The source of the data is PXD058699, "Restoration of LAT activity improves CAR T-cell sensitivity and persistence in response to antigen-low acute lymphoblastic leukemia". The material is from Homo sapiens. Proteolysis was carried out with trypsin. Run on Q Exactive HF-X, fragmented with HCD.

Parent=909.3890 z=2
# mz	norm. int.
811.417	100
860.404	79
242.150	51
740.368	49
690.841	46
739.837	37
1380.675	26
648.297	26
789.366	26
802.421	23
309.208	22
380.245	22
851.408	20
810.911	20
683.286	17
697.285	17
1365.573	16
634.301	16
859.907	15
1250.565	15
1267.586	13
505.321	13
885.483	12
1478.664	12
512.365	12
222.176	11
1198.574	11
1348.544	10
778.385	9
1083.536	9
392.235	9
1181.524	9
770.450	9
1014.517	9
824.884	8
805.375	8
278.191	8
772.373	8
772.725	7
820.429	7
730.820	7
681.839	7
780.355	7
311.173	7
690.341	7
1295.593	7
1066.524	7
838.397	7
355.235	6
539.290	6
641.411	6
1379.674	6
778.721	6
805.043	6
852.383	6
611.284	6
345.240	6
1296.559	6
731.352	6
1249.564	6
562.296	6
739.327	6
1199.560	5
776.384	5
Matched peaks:
222.176 → y2+ +AK(+4.03)
309.208 → y3+ +S
380.245 → y4+ +A
512.365 → y5+ +K(+4.03)
641.411 → y6+ +E
770.450 → y7+ +E
885.483 → y8+ +D
1014.517 → y9+ +E
1181.524 → y10+ +S(+79.97)
242.150 → b3+ +AAV
355.235 → b4+ +L
1083.536 → y10-H3PO4+
1198.574 → y11-H3PO4+
1365.573 → y12-H3PO4+
683.286 → y12-H3PO4++
1478.664 → y13-H3PO4+
789.366 → y14-H3PO4++
824.884 → y15-H3PO4++
860.404 → p-H3PO4++
Interpretation: AAVLS(+79.97)DS(+79.97)EDEEK(+4.03)ASAK(+4.03)
Certainty: near certain
Modified residues: phosphorylation on S5, phosphorylation on S7, a SILAC label on K12 and a SILAC label on K16
Theoretical neutral mass: 1816.7621 Da
Precursor mass error: +0.8 ppm
Matched intensity: 35%
Cleavages seen: 11 of 15
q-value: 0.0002
Organism: Homo sapiens